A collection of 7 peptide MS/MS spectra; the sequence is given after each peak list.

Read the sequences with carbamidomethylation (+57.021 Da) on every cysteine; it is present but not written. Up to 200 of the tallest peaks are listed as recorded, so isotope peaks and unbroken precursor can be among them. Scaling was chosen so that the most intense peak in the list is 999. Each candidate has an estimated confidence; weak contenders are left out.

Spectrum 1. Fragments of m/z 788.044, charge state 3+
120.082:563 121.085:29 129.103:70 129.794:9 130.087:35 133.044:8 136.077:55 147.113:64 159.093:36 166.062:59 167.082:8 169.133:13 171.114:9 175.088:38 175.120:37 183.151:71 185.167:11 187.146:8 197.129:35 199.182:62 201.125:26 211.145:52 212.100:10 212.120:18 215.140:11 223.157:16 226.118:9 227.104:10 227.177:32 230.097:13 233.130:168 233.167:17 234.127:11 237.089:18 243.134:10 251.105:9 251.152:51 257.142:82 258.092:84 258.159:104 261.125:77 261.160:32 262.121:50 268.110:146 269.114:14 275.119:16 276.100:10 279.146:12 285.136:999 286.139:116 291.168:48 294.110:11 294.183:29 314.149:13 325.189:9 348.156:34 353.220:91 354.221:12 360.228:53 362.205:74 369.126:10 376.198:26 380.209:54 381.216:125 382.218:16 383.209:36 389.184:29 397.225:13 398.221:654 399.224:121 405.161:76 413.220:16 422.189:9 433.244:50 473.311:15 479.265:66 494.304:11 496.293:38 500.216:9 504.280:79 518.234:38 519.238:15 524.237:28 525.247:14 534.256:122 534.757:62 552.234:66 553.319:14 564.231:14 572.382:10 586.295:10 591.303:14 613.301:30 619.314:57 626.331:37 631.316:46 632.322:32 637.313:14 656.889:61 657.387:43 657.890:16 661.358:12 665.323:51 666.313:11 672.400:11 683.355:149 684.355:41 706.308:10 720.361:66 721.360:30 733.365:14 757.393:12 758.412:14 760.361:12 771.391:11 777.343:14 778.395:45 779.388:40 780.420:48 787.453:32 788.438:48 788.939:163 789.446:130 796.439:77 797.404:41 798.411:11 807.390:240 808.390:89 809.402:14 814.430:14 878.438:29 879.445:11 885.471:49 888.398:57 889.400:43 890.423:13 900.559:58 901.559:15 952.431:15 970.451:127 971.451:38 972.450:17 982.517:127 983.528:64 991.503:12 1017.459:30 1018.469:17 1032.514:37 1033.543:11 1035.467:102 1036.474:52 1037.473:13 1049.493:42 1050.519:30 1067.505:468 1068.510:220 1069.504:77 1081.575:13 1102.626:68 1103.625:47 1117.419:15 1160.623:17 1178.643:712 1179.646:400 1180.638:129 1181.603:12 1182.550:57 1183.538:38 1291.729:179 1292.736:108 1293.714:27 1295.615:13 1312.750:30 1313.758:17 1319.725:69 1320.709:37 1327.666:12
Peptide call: LLGSMEPCFFLPYSTDAAAGSK, 99%
Modified residues: only the fixed ones; Explained intensity: 32%; Precursor neutral mass: 2361.110 Da; Stretches of unproven order: G3-E6, P7-C8, G20-S21
Peaks accounted for:
| m/z | ion |
|---|---|
| 120.082 | imm(F) |
| 1067.505 | y11 |
| 807.390 | y9 |
| 1068.510 | y11 isotope |
| 970.451 | y10 |
| 534.256 | y11++ |
| 1035.467 | b9 |
| 353.220 | b4-H2O |
| 808.390 | y9 isotope |
| 504.280 | y6 |
| 1069.504 | y11 2nd isotope |
| 405.161 | int. PCF |
| 362.205 | y4 |
| 129.103 | y1-H2O |
| 720.361 | y8 |
| 552.234 | int. PCFF |
| 147.113 | y1 |
| 199.182 | a2 |
| 534.757 | y11++ isotope |
| 619.314 | y7 |
| 888.398 | b8 |
| 1182.550 | b10 |
| 136.077 | imm(Y) |
| 1036.474 | b9 isotope |
| 433.244 | y5 |
| 291.168 | y3 |
| 631.316 | b6 |
| 889.400 | b8 isotope |
| 1049.493 | y11-H2O |
| 971.451 | y10 isotope |
| 130.087 | y1-NH3 |
| 348.156 | int. PYS |
| 227.177 | b2 |
| 632.322 | b6 isotope |
| 1017.459 | b9-H2O |
| 721.360 | y8 isotope |
| 613.301 | b6-H2O |
| 121.085 | imm(F) isotope |
| 972.450 | y10 2nd isotope |
| 1018.469 | b9-H2O isotope |
| 952.431 | y10-H2O |
| 564.231 | int. PYSTD |
| 525.247 | y11-H2O++ |
| 1295.615 | b11 |
| 1037.473 | b9 2nd isotope |
| 354.221 | b4-H2O isotope |
| 1327.666 | y13 |
| 133.044 | imm(C(cam)) |

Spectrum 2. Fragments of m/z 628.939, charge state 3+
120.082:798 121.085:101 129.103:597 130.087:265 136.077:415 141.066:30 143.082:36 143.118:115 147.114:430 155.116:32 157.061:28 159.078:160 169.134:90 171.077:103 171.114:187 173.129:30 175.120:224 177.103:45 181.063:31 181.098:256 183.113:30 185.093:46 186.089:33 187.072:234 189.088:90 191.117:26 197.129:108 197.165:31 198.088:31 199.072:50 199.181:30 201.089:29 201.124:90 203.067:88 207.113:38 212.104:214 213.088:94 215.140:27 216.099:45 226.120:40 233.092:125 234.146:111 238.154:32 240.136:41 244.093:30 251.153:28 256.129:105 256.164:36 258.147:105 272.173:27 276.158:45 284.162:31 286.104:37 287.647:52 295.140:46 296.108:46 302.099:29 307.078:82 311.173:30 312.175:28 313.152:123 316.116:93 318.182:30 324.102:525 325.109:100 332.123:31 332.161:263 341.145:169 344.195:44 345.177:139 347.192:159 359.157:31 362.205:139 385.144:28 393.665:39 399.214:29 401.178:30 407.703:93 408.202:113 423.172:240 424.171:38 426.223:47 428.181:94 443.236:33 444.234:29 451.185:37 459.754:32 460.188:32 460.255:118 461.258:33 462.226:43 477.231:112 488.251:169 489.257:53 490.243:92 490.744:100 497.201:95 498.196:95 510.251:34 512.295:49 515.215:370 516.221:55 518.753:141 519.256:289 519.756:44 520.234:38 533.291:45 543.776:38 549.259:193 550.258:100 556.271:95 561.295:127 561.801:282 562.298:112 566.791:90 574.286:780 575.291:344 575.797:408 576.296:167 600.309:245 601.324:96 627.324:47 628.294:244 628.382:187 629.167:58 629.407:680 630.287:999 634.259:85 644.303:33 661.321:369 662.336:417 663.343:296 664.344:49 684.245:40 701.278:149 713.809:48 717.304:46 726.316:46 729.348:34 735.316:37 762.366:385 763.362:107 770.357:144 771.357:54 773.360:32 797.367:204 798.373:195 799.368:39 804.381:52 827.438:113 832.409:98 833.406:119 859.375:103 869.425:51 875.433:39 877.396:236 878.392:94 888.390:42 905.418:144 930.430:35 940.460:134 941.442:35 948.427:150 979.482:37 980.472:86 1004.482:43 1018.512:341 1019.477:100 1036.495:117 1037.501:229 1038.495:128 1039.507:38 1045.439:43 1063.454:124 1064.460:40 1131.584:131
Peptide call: YCVPNTSDADTSPDQSK, 99%
Modified residues: only the fixed ones; Explained intensity: 33%; Precursor neutral mass: 1883.795 Da; Stretches of unproven order: Y1-C2, P4-N5
Peaks accounted for:
| m/z | ion |
|---|---|
| 574.286 | y5 |
| 129.103 | y1-H2O |
| 324.102 | b2 |
| 147.114 | y1 |
| 136.077 | imm(Y) |
| 762.366 | y7 |
| 515.215 | int. PNTSD |
| 661.321 | y6 |
| 575.291 | y5 isotope |
| 130.087 | y1-NH3 |
| 423.172 | b3 |
| 877.396 | y8 |
| 341.145 | int. PDQ |
| 576.296 | y5 2nd isotope |
| 948.427 | y9 |
| 345.177 | y3-NH3 |
| 362.205 | y3 |
| 1063.454 | y10 |
| 313.152 | int. PNT |
| 477.231 | y4 |
| 234.146 | y2 |
| 859.375 | y8-H2O |
| 556.271 | y5-H2O |
| 428.181 | int. SPDQ |
| 878.392 | y8 isotope |
| 634.259 | b5 |
| 516.221 | int. PNTSD isotope |
| 287.647 | y5++ |
| 717.304 | b6-H2O |
| 295.140 | int. PNT-H2O |
| 296.108 | a2 |
| 344.195 | y3-H2O |
| 1045.439 | y10-H2O |
| 1064.460 | y10 isotope |
| 424.171 | b3 isotope |
| 735.316 | b6 |
| 930.430 | y9-H2O |
| 311.173 | int. VPN |
| 302.099 | int. DAD |

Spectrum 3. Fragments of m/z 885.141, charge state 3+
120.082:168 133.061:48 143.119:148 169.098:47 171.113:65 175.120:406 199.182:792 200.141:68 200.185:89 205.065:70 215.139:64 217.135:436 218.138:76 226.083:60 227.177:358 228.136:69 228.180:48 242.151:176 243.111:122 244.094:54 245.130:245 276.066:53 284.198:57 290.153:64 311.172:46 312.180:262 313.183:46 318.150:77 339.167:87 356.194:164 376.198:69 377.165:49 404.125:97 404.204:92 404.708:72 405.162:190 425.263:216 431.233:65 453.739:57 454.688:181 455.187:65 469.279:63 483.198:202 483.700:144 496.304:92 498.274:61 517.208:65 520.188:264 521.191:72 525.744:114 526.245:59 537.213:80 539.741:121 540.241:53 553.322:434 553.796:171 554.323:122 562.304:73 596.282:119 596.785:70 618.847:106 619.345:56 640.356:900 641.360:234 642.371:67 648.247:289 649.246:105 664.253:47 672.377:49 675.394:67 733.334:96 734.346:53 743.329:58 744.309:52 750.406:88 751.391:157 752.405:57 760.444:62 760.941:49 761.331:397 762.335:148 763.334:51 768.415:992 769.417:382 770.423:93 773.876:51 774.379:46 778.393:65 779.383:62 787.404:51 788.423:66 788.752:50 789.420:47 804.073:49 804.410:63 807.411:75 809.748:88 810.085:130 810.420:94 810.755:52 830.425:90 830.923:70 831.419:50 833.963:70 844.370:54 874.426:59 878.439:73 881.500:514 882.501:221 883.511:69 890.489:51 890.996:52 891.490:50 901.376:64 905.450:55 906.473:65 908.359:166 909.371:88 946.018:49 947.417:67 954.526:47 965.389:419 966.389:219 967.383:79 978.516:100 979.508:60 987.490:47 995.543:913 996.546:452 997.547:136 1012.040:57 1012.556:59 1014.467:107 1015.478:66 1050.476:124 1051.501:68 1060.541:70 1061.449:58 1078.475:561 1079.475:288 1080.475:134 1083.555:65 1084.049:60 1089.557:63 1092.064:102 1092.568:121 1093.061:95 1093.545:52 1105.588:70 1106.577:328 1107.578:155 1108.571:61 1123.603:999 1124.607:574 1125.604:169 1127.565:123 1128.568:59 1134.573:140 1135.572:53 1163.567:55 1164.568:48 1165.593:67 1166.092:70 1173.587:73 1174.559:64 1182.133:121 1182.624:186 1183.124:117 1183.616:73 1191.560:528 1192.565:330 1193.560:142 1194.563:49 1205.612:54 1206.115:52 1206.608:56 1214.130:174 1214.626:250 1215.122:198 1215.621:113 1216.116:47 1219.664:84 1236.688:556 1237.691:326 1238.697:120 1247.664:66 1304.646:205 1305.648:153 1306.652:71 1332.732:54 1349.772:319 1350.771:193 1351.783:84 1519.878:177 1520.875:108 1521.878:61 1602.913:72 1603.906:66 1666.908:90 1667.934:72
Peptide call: ILPFCDQIM[Oxidation]GLLIQNLQSGALHR, 99%
Modified residues: oxidation on M9; Explained intensity: 74%; Precursor neutral mass: 2652.401 Da; Stretches of unproven order: none
Peaks accounted for:
| m/z | ion |
|---|---|
| 1123.603 | y10 |
| 768.415 | y7 |
| 995.543 | y9 |
| 640.356 | y6 |
| 199.182 | a2 |
| 1124.607 | y10 isotope |
| 1236.688 | y11 |
| 1191.560 | b10 |
| 881.500 | y8 |
| 996.546 | y9 isotope |
| 217.135 | int. PF-CO |
| 553.322 | y5 |
| 175.120 | y1 |
| 761.331 | int. PFCDQI |
| 769.417 | y7 isotope |
| 227.177 | b2 |
| 1192.565 | b10 isotope |
| 1106.577 | y10-NH3 |
| 1237.691 | y11 isotope |
| 1349.772 | y12 |
| 648.247 | int. PFCDQ |
| 520.188 | int. PFCD |
| 312.180 | y2 |
| 1214.626 | y21++ isotope |
| 245.130 | int. PF |
| 641.360 | y6 isotope |
| 882.501 | y8 isotope |
| 425.263 | y3 |
| 1304.646 | b11 |
| 1215.122 | y21++ 2nd isotope |
| 1350.771 | y12 isotope |
| 405.162 | int. PFC |
| 1519.878 | y14 |
| 242.151 | int. QI |
| 1214.130 | y21++ |
| 553.796 | y10-NH3++ |
| 1125.604 | y10 2nd isotope |
| 120.082 | imm(F) |
| 356.194 | int. IQN |
| 751.391 | y7-NH3 |
| 1107.578 | y10-NH3 isotope |
| 1305.648 | b11 isotope |
| 762.335 | int. PFCDQI isotope |
| 143.119 | int. GL-CO |
| 1193.560 | b10 2nd isotope |
| 997.547 | y9 2nd isotope |
| 810.085 | y21+++ isotope |
| 1127.565 | b10-CH4SO |
| 554.323 | y5 isotope |
| 243.111 | int. QN |
| 1092.568 | y19++ isotope |
| 1238.697 | y11 2nd isotope |
| 1215.621 | y21++ 3rd isotope |
| 1520.875 | y14 isotope |
| 618.847 | y11++ |
| 649.246 | int. PFCDQ isotope |
| 1092.064 | y19++ |
| 978.516 | y9-NH3 |
| 404.125 | int. CDQ |
| 1093.061 | y19++ 2nd isotope |
| 810.420 | y21+++ 2nd isotope |
| 770.423 | y7 2nd isotope |
| 496.304 | y4 |
| 1666.908 | y15 |
| 200.185 | a2 isotope |
| 750.406 | y7-H2O |
| 809.748 | y21+++ |
| 1219.664 | y11-NH3 |
| 1351.783 | y12 2nd isotope |
| 318.150 | int. IM[Oxidation]G |
| 218.138 | int. PF-CO isotope |
| 562.304 | y10++ |
| 1602.913 | y15-CH4SO |
| 521.191 | int. PFCD isotope |
| 1306.652 | b11 2nd isotope |
| 833.963 | y15++ |
| 1105.588 | y10-H2O |
| 1166.092 | y20++ isotope |
| 205.065 | int. M[Oxidation]G |
| 228.136 | int. NL |
| 376.198 | y7-NH3++ |
| 883.511 | y8 2nd isotope |
| 200.141 | int. NL-CO |
| 1165.593 | y20++ |
| 675.394 | y12++ |
| 1603.906 | y15-CH4SO isotope |
| 1083.555 | y19-NH3++ |
| 171.113 | int. GL |
| 517.208 | int. CDQI |
| 431.233 | int. IM[Oxidation]GL |
| 469.279 | int. LIQN |
| 760.444 | y14++ |
| 498.274 | y9++ |
| 1521.878 | y14 2nd isotope |
| 1084.049 | y19-NH3++ isotope |
| 874.426 | b7 |
| 1128.568 | b10-CH4SO isotope |
| 284.198 | int. GLL |
| 1012.040 | y18++ |
| 619.345 | y11++ isotope |
| 1206.608 | y21-NH3++ 2nd isotope |
| 1163.567 | a10 |
| 244.094 | int. DQ |
| 1205.612 | y21-NH3++ |
| 276.066 | int. CD |
| 1206.115 | y21-NH3++ isotope |
| 810.755 | y21+++ 3rd isotope |
| 763.334 | int. PFCDQI 2nd isotope |
| 946.018 | y17-NH3++ |
| 1194.563 | b10 3rd isotope |
| 760.941 | y14++ isotope |
| 1164.568 | a10 isotope |
| 228.180 | b2 isotope |
| 954.526 | y17++ |
| 313.183 | y2 isotope |

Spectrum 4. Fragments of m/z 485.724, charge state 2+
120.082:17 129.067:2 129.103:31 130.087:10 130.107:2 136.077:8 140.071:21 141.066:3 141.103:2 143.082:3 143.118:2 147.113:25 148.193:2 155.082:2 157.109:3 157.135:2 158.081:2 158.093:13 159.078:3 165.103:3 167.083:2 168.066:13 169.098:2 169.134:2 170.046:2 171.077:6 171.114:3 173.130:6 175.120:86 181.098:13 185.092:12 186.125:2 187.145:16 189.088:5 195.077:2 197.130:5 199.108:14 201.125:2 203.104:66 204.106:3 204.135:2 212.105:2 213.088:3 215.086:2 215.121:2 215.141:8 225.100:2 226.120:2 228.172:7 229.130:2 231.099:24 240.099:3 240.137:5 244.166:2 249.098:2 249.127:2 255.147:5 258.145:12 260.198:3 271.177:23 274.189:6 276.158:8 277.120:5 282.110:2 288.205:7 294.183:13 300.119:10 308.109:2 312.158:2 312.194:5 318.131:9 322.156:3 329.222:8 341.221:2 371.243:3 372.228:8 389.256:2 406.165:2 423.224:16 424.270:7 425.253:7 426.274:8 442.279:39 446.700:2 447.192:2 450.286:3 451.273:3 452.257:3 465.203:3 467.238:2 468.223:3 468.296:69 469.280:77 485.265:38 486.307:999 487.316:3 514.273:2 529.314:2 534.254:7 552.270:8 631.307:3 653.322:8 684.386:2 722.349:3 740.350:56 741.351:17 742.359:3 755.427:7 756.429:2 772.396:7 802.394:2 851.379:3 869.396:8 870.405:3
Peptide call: TESTEFEK, 99%
Modified residues: none; Explained intensity: 17%; Precursor neutral mass: 969.433 Da; Stretches of unproven order: none
Peaks accounted for:
| m/z | ion |
|---|---|
| 203.104 | a2 |
| 740.350 | y6 |
| 129.103 | y1-H2O |
| 147.113 | y1 |
| 231.099 | b2 |
| 741.351 | y6 isotope |
| 120.082 | imm(F) |
| 423.224 | y3 |
| 258.145 | y2-H2O |
| 130.087 | y1-NH3 |
| 300.119 | b3-H2O |
| 318.131 | b3 |
| 276.158 | y2 |
| 869.396 | y7 |
| 552.270 | y4 |
| 653.322 | y5 |
| 534.254 | y4-H2O |
| 722.349 | y6-H2O |
| 213.088 | b2-H2O |
| 204.106 | a2 isotope |
| 742.359 | y6 2nd isotope |
| 870.405 | y7 isotope |
| 851.379 | y7-H2O |
| 465.203 | int. STEF |
| 406.165 | int. EFE |
| 130.107 | y1-H2O isotope |

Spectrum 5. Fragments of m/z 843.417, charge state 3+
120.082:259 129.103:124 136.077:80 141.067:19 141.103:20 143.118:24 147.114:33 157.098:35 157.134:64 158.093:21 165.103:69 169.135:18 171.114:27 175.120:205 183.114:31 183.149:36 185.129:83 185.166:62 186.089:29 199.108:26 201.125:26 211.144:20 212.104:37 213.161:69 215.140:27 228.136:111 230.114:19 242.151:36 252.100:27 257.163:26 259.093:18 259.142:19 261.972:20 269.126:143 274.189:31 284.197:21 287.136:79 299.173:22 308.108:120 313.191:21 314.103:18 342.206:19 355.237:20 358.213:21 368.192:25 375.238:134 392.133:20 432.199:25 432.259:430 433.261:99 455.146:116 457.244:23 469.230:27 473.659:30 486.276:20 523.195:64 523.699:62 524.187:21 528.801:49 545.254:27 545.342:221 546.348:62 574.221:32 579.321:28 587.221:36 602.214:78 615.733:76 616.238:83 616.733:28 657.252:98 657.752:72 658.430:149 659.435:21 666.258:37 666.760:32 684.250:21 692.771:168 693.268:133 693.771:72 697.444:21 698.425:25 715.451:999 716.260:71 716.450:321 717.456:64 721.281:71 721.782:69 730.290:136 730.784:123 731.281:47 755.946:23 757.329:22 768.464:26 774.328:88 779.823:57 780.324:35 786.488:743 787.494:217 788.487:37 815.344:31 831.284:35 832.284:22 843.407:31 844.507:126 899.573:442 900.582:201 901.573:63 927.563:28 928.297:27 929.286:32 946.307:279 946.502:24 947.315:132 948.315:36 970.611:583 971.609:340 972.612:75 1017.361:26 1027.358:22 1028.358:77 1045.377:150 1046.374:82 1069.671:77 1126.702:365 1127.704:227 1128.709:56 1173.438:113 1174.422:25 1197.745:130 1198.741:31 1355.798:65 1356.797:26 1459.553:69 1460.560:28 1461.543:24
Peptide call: FCM[Oxidation]FNDDVQGTAGVALAGLLGTVR, 99%
Modified residues: oxidation on M3; Explained intensity: 76%; Precursor neutral mass: 2527.229 Da; Stretches of unproven order: F1-C2, G10-T11
Peaks accounted for:
| m/z | ion |
|---|---|
| 715.451 | y7 |
| 786.488 | y8 |
| 970.611 | y10 |
| 899.573 | y9 |
| 432.259 | y4 |
| 1126.702 | y12 |
| 971.609 | y10 isotope |
| 716.450 | y7 isotope |
| 946.307 | b7 |
| 120.082 | imm(F) |
| 1127.704 | y12 isotope |
| 545.342 | y5 |
| 787.494 | y8 isotope |
| 175.120 | y1 |
| 900.582 | y9 isotope |
| 1045.377 | b8 |
| 658.430 | y6 |
| 269.126 | int. QGT-H2O |
| 375.238 | y3 |
| 947.315 | b7 isotope |
| 1197.745 | y13 |
| 129.103 | int. GV-CO |
| 308.108 | b2 |
| 455.146 | b3 |
| 1173.438 | b9 |
| 228.136 | int. VQ |
| 433.261 | y4 isotope |
| 185.129 | int. AL |
| 1046.374 | b8 isotope |
| 287.136 | int. QGT |
| 602.214 | b4 |
| 1069.671 | y11 |
| 1028.358 | b8-NH3 |
| 972.612 | y10 2nd isotope |
| 716.260 | b5 |
| 1459.553 | b13 |
| 1355.798 | y15 |
| 157.134 | int. AL-CO |
| 717.456 | y7 2nd isotope |
| 546.348 | y5 isotope |
| 1128.709 | y12 2nd isotope |
| 212.104 | int. GTA-H2O |
| 948.315 | b7 2nd isotope |
| 242.151 | int. LAG |
| 157.098 | int. GV |
| 831.284 | b6 |
| 574.221 | a4 |
| 929.286 | b7-NH3 |
| 274.189 | y2 |
| 1198.741 | y13 isotope |
| 183.114 | int. TV-H2O |
| 186.089 | int. QG |
| 1460.560 | b13 isotope |
| 171.114 | int. VA |
| 928.297 | b7-H2O |
| 257.163 | y2-NH3 |
| 201.125 | int. TV |
| 1356.797 | y15 isotope |
| 698.425 | y7-NH3 |
| 143.118 | int. VA-CO |
| 299.173 | int. AGVA |
| 1027.358 | b8-H2O |
| 832.284 | b6 isotope |
| 158.093 | y1-NH3 |
| 697.444 | y7-H2O |
| 524.187 | int. M[Oxidation]FND |
| 313.191 | int. ALAG |
| 659.435 | y6 isotope |
| 358.213 | y3-NH3 |
| 284.197 | int. VAL |
| 355.237 | int. VALA |
| 230.114 | int. GTA |

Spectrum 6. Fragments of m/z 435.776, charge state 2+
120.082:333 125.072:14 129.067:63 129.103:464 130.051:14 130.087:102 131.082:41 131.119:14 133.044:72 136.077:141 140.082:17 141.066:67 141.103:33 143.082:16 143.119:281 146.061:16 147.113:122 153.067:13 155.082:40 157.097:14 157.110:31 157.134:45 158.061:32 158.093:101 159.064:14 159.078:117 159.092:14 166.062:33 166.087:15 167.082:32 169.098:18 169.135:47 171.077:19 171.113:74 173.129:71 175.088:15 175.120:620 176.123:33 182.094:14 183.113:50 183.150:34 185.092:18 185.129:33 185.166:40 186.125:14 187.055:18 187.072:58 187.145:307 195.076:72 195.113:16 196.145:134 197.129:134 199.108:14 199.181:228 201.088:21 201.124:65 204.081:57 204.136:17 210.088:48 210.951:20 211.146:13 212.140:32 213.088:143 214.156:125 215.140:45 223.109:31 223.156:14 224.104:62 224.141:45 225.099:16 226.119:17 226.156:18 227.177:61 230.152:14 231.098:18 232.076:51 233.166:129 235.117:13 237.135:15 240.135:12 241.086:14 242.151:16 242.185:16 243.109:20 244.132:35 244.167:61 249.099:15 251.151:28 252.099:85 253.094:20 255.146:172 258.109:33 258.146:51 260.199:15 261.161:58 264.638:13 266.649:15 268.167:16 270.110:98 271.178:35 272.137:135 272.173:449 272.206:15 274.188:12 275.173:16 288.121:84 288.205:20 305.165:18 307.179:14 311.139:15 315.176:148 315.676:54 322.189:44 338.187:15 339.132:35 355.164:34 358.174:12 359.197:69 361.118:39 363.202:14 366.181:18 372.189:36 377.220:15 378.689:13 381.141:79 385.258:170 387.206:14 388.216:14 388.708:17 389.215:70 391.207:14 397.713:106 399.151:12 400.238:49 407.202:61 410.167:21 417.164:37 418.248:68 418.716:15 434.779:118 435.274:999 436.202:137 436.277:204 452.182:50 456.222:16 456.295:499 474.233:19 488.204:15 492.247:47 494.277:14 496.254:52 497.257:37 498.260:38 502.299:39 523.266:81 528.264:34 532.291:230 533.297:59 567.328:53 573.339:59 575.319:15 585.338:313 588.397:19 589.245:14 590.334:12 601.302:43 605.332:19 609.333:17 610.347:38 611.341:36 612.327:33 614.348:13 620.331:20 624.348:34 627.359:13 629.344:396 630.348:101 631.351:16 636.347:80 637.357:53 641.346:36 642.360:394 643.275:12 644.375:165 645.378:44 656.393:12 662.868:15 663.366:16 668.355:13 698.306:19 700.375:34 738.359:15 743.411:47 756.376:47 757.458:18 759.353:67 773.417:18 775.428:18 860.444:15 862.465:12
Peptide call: LLAAINQK, 90%
Modified residues: none; Explained intensity: 11%; Precursor neutral mass: 869.537 Da; Stretches of unproven order: none
Peaks accounted for:
| m/z | ion |
|---|---|
| 129.103 | y1-H2O |
| 199.181 | a2 |
| 644.375 | y6 |
| 147.113 | y1 |
| 130.087 | y1-NH3 |
| 389.215 | y3 |
| 227.177 | b2 |
| 573.339 | y5 |
| 258.146 | y2-NH3 |
| 645.378 | y6 isotope |
| 502.299 | y4 |
| 372.189 | y3-NH3 |
| 757.458 | y7 |
| 275.173 | y2 |

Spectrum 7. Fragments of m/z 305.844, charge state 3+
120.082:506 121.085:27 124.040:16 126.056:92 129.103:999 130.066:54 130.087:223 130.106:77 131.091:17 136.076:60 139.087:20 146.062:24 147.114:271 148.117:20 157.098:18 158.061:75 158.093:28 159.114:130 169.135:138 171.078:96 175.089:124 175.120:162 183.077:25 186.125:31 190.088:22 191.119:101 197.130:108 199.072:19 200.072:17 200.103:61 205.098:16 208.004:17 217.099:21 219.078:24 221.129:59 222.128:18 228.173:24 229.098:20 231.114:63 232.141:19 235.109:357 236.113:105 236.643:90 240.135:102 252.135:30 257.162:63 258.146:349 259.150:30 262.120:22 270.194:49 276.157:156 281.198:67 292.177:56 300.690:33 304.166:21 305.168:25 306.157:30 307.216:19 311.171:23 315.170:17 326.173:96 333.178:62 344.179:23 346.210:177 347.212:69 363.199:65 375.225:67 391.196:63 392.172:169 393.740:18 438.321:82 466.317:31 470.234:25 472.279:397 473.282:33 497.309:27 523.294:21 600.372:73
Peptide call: ESVKPVEK, 99%
Modified residues: none; Explained intensity: 44%; Precursor neutral mass: 914.510 Da; Stretches of unproven order: S2-V3
Peaks accounted for:
| m/z | ion |
|---|---|
| 129.103 | y1-H2O |
| 472.279 | y4 |
| 258.146 | y2-H2O |
| 147.114 | y1 |
| 130.087 | y1-NH3 |
| 276.157 | y2 |
| 326.173 | int. PVE |
| 236.643 | y4++ |
| 130.106 | y1-H2O isotope |
| 600.372 | y5 |
| 375.225 | y3 |
| 292.177 | y5-NH3++ |
| 130.066 | y2-NH3++ |
| 300.690 | y5++ |
| 473.282 | y4 isotope |
| 259.150 | y2-H2O isotope |
| 523.294 | b5-H2O |
| 148.117 | y1 isotope |
| 199.072 | b2-H2O |
| 393.740 | y7++ |
| 131.091 | y1-NH3 isotope |

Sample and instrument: Species: Arabidopsis thaliana. The proteins were cleaved with trypsin. MS used: Q Exactive.